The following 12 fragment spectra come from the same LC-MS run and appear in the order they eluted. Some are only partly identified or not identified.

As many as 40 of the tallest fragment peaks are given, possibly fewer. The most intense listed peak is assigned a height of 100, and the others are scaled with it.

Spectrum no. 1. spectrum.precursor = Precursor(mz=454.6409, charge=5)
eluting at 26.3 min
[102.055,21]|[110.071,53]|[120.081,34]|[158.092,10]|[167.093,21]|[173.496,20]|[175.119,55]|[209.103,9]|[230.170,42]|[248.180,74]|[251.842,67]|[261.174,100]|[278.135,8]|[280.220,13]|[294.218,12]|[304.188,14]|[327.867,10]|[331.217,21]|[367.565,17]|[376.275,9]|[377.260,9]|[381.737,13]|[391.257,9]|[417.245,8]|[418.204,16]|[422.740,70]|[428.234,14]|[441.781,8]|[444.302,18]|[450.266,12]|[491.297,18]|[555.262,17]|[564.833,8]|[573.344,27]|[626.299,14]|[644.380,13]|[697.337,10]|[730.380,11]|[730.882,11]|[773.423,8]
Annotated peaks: 175.119 -> y1, 418.204 -> y3, 555.262 -> y4, 278.135 -> y4^2, 626.299 -> y5, 697.337 -> y6, 294.218 -> b1^2, 391.257 -> b2^2, 261.174 -> b2^3, 304.188 -> b3^3, 491.297 -> b4^2, 327.867 -> b4^3, 564.833 -> b5^2, 730.380 -> b8^2, 158.092 -> y1-NH3, 209.103 -> AH internal, 102.055 -> E immonium, 110.071 -> H immonium, 120.081 -> F immonium, 230.170 -> cleaved tag, 730.882 -> b8^2 13C
Best match: [TMT6plex]-K[TMT6plex]H[Carbamidomethyl]EAFESDLAAHQDR (75%)
Measured neutral mass: 2268.168 Da

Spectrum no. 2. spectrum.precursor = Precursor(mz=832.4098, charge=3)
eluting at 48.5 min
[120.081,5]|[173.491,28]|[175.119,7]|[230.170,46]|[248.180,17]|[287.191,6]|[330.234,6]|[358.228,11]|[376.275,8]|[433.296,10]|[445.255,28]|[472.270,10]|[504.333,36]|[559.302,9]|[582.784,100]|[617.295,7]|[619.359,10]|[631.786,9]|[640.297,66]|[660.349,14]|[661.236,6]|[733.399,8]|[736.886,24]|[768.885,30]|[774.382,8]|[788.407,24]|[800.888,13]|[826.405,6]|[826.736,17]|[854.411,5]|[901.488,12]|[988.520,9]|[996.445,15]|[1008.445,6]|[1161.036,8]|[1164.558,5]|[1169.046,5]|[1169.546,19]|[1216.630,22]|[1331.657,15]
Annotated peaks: 376.275 -> y1, 433.296 -> y2, 504.333 -> y3, 619.359 -> y4, 733.399 -> y5, 445.255 -> y6^2, 1164.558 -> y8, 582.784 -> y8^2, 640.297 -> y9^2, 854.411 -> y13^2, 287.191 -> b1, 358.228 -> b2, 472.270 -> b3, 559.302 -> b4, 660.349 -> b5, 788.407 -> b6, 901.488 -> b7, 988.520 -> b8, 1216.630 -> b10, 1331.657 -> b11, 996.445 -> b16^2, 631.786 -> y9-NH3^2, 330.234 -> a2, 826.405 -> parent-H2O^3, 826.736 -> parent-NH3^3, 230.170 -> cleaved tag
Best match: [TMT6plex]-GANSTQLSIDN[Deamidated]C[Carbamidomethyl]DRNDAGK[TMT6plex] (99%)
Monoisotopic mass: 2494.2124 Da
Measured neutral mass: 2494.208 Da
Order not shown by the fragments: I9-D10, C12-D13

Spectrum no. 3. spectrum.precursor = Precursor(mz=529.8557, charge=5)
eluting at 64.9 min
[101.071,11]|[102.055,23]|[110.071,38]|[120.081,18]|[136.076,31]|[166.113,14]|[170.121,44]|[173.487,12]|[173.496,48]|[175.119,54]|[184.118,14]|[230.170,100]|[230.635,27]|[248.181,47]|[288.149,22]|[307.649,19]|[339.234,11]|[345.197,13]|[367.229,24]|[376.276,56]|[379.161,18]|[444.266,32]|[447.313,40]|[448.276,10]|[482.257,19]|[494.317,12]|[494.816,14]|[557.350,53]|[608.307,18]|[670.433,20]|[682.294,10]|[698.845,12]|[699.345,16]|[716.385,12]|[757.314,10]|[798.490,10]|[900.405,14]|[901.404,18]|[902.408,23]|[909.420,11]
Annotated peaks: 376.276 -> y1, 447.313 -> y2, 367.229 -> b1, 184.118 -> b1^2, 482.257 -> b2, 757.314 -> b4, 379.161 -> b4^2, 698.845 -> b9^2, 909.420 -> b12^2, 339.234 -> a1, 101.071 -> Q immonium, 102.055 -> E immonium, 110.071 -> H immonium, 136.076 -> Y immonium, 230.170 -> cleaved tag, 699.345 -> b9^2 13C
Best match: [TMT6plex]-HDC[Carbamidomethyl]DLLREQYEEETEAK[TMT6plex] plus a sodium ion in place of a proton (+21.982 Da), site not determined (40%)
Measured neutral mass: 2644.242 Da

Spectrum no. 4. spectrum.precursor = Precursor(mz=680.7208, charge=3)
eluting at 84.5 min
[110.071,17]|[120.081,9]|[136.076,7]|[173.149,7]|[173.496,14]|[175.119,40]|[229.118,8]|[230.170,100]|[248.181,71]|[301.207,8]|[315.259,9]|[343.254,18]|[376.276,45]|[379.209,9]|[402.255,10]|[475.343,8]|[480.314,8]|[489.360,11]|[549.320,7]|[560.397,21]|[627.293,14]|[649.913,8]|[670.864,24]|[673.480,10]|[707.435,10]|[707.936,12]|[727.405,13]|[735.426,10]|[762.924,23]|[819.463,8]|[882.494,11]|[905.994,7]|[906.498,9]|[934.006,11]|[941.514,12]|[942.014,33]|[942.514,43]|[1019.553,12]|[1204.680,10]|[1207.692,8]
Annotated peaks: 175.119 -> y1, 707.435 -> y10^2, 301.207 -> b1, 627.293 -> b4, 549.320 -> b6^2, 670.864 -> b8^2, 727.405 -> b9^2, 762.924 -> b10^2, 819.463 -> b11^2, 230.170 -> cleaved tag, 707.936 -> y10^2 13C
Best match: [TMT6plex]-ANDD[Dehydrated]LK[TMT6plex]ENIAIVER (45%) / [TMT6plex]-AND[Dehydrated]DLK[TMT6plex]ENIAIVER (45%)
The fragments leave the site open.
Measured neutral mass: 2039.141 Da

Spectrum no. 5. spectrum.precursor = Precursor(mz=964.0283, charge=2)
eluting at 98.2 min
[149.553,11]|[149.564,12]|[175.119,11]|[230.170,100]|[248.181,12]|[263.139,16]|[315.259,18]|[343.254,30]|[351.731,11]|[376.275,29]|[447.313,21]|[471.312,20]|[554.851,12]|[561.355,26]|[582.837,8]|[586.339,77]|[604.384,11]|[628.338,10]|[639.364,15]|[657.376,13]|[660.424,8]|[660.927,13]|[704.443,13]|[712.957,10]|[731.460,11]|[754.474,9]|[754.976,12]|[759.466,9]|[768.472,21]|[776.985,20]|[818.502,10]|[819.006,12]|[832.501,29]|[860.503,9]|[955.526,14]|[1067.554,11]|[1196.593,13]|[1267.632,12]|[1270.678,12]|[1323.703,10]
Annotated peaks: 376.275 -> y1, 447.313 -> y2, 561.355 -> y3, 660.424 -> y4, 731.460 -> y5, 860.503 -> y6, 1270.678 -> y10, 343.254 -> b1, 471.312 -> b2, 586.339 -> b3, 657.376 -> b4, 1067.554 -> b8, 1196.593 -> b9, 1267.632 -> b10, 1323.703 -> y11-H2O, 639.364 -> b4-H2O, 315.259 -> a1, 230.170 -> cleaved tag
Best match: [TMT6plex]-LQDAE[Dehydrated]EAVEAVNAK[TMT6plex] (45%) / [TMT6plex]-LQDAEE[Dehydrated]AVEAVNAK[TMT6plex] (45%)
The fragments leave the site open.
Measured neutral mass: 1926.042 Da

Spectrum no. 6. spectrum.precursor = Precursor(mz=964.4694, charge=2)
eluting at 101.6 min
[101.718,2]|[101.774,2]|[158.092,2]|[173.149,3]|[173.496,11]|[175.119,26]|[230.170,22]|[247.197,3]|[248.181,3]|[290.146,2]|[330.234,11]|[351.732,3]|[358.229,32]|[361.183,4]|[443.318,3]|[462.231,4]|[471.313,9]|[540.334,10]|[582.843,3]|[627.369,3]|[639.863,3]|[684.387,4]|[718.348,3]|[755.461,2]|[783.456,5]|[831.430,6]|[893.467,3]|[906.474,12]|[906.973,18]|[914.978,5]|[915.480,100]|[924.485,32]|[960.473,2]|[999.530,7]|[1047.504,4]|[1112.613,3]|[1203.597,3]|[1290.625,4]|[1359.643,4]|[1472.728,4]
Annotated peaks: 175.119 -> y1, 290.146 -> y2, 361.183 -> y3, 462.231 -> y4, 718.348 -> y6, 831.430 -> y7, 960.473 -> y8, 1047.504 -> y9, 1203.597 -> y11, 1290.625 -> y12, 358.229 -> b1, 471.313 -> b2, 158.092 -> y1-NH3, 1359.643 -> y13-H3PO4, 1472.728 -> y14-H3PO4, 540.334 -> b3-H3PO4, 627.369 -> b4-H3PO4, 684.387 -> b5-H3PO4, 783.456 -> b6-H3PO4, 999.530 -> b8-H3PO4, 1112.613 -> b9-H3PO4, 330.234 -> a1, 443.318 -> a2, 915.480 -> parent-H3PO4^2, 230.170 -> cleaved tag
Best match: [TMT6plex]-QLS[Phospho]SGVSEIQQTADR (98%)
Monoisotopic mass: 1926.9251 Da
Measured neutral mass: 1926.924 Da
Order not shown by the fragments: G5-V6

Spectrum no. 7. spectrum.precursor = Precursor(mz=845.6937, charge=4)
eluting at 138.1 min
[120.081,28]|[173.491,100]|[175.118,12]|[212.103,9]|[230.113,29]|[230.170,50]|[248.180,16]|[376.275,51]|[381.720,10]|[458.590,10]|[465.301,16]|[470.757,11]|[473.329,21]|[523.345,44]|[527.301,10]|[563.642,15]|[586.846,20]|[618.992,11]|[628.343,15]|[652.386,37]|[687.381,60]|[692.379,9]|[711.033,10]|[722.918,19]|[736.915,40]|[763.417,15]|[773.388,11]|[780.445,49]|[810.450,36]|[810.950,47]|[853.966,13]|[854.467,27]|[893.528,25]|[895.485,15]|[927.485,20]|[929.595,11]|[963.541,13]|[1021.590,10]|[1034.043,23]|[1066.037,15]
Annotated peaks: 376.275 -> y1, 523.345 -> y2, 652.386 -> y3, 780.445 -> y4, 893.528 -> y5, 1021.590 -> y6, 929.595 -> b4, 465.301 -> b4^2, 586.846 -> b7^2, 687.381 -> b9^2, 458.590 -> b9^3, 736.915 -> b10^2, 810.450 -> b11^2, 853.966 -> b12^2, 927.485 -> b13^2, 763.417 -> y4-NH3, 381.720 -> y4-H2O^2, 212.103 -> QT-H2O internal, 230.113 -> QT internal, 120.081 -> F immonium, 230.170 -> cleaved tag, 810.950 -> b11^2 13C
Best match: [TMT6plex]-K[TMT6plex]RADGAN[Deamidated]SNVFSM[Oxidation]FEQTQIQEFK[TMT6plex] (90%)
Monoisotopic mass: 3378.7487 Da
Measured neutral mass: 3378.746 Da
Order not shown by the fragments: K1-D4, G5-N7, S8-N9, F14-T17

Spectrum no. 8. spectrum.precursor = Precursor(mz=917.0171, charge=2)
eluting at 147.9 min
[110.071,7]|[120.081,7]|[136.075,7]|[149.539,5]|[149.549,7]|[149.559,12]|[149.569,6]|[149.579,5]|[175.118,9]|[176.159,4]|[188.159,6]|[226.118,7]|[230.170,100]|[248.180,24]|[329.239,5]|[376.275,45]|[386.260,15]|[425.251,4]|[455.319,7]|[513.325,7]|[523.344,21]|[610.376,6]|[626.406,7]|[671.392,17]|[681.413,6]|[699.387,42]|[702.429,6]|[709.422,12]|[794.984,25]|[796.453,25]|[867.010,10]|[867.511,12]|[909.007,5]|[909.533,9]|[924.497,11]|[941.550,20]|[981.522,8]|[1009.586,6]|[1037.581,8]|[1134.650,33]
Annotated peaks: 376.275 -> y1, 523.344 -> y2, 709.422 -> y3, 909.533 -> y5, 1134.650 -> y7, 699.387 -> b4, 924.497 -> b6, 1037.581 -> b7, 671.392 -> a4, 1009.586 -> a7, 120.081 -> F immonium, 230.170 -> cleaved tag
Best match: [TMT6plex]-GSPK[Succinyl]PQISWFK[TMT6plex] (85%)
Monoisotopic mass: 1832.0238 Da
Measured neutral mass: 1832.020 Da
Order not shown by the fragments: G1-K4, P5-Q6

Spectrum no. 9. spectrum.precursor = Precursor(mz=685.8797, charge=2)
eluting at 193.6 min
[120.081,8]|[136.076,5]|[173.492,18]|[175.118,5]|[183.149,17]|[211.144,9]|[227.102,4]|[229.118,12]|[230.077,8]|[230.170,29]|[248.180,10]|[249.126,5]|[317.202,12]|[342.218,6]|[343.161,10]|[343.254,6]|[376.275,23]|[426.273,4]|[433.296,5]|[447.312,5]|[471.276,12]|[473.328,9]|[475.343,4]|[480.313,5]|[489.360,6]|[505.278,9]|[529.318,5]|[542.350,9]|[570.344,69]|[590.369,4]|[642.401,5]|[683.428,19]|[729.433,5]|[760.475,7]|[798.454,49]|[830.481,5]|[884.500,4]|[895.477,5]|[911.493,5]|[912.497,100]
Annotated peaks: 249.126 -> y2, 317.202 -> b1, 471.276 -> b3, 570.344 -> b4, 683.428 -> b5, 798.454 -> b6, 912.497 -> b7, 895.477 -> b7-NH3, 542.350 -> a4, 884.500 -> a7, 183.149 -> PL-CO internal, 211.144 -> PL internal, 229.118 -> ID internal, 230.077 -> DN internal, 343.161 -> IDN internal, 230.170 -> cleaved tag
Best match: [TMT6plex]-SPGVIDNPLVM (99%)
Monoisotopic mass: 1369.7478 Da
Measured neutral mass: 1369.745 Da
Termini: one end was not made by the enzyme
Order not shown by the fragments: P2-G3, P8-L9, V10-M11

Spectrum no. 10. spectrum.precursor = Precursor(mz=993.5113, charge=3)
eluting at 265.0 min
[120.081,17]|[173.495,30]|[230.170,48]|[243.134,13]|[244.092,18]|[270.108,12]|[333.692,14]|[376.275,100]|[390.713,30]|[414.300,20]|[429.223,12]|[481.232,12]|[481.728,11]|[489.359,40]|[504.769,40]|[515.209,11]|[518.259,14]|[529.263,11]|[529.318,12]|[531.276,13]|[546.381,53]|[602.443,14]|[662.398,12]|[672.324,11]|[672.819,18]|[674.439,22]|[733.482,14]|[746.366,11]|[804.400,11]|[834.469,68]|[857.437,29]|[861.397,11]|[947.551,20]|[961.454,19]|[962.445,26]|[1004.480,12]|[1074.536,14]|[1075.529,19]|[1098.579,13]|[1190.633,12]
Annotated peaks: 376.275 -> y1, 489.359 -> y2, 546.381 -> y3, 674.439 -> y4, 834.469 -> y5, 947.551 -> y6, 1190.633 -> y8, 531.276 -> b2, 861.397 -> b5, 962.445 -> b6, 1075.529 -> b7, 243.134 -> EI internal, 244.092 -> DQ internal, 230.170 -> cleaved tag
Best match: [TMT6plex]-WN[Deamidated]TDNTLGTEIAIEDQIC[Carbamidomethyl]QGLK[TMT6plex] (50%) / [TMT6plex]-WNTDN[Deamidated]TLGTEIAIEDQIC[Carbamidomethyl]QGLK[TMT6plex] (40%)
The fragments leave the site open.
Measured neutral mass: 2977.512 Da

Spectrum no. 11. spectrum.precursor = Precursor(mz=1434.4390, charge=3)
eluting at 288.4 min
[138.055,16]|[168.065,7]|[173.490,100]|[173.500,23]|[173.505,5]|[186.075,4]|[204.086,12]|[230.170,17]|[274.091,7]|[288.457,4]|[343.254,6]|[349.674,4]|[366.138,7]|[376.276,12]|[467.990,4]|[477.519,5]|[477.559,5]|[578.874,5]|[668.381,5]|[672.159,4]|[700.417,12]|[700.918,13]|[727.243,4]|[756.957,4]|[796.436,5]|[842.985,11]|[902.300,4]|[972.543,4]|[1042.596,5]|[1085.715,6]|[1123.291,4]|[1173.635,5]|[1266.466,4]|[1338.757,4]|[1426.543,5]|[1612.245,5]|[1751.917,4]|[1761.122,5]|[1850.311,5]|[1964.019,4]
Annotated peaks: 376.276 -> y1, 668.381 -> y3, 796.436 -> y4, 1085.715 -> b6, 578.874 -> b7^2, 700.417 -> b9^2, 756.957 -> b10^2, 842.985 -> b12^2, 1042.596 -> b16-NH3^2, 230.170 -> cleaved tag, 700.918 -> b9^2 13C
Best match: [TMT6plex]-K[TMT6plex]IVTGQAQDLGDTTTLEDPSVISEILSAYQEYK[TMT6plex] via the M+1 peak (90%)
Monoisotopic mass: 4299.2982 Da
Measured neutral mass: 4300.295 Da (M+1 peak)
Order not shown by the fragments: K1-Q6, Q8-D9, G11-D12, T13-Y29, E31-Y32

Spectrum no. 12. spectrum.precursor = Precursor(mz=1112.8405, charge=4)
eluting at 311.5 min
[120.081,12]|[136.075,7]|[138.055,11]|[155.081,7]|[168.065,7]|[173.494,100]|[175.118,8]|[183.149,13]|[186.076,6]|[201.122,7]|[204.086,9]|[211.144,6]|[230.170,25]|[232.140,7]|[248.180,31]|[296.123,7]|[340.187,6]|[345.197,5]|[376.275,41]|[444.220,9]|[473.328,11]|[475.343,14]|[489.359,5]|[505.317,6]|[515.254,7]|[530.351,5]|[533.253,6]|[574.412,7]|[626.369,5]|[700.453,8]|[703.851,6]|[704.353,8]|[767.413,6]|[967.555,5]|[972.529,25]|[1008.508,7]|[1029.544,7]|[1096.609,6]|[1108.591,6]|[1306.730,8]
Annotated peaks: 376.275 -> y1, 475.343 -> y2, 574.412 -> y3, 1096.609 -> y7, 972.529 -> b8, 340.187 -> PLE internal, 136.075 -> Y immonium, 230.170 -> cleaved tag
Best match: [TMT6plex]-NAVGSISNPSEVVGPITC[Carbamidomethyl]IDSYGGPVIDLPLEYTEVVK[TMT6plex] via the M+1 peak (60%)
Measured neutral mass: 4447.333 Da (M+1 peak)

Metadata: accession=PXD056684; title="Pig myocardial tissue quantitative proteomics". Organism(s): Sus scrofa domesticus. Recorded for this sample: strain: Large White; material: myocardial tissue. Cleaved with trypsin. Instrument: Orbitrap Fusion (fragmentation by HCD).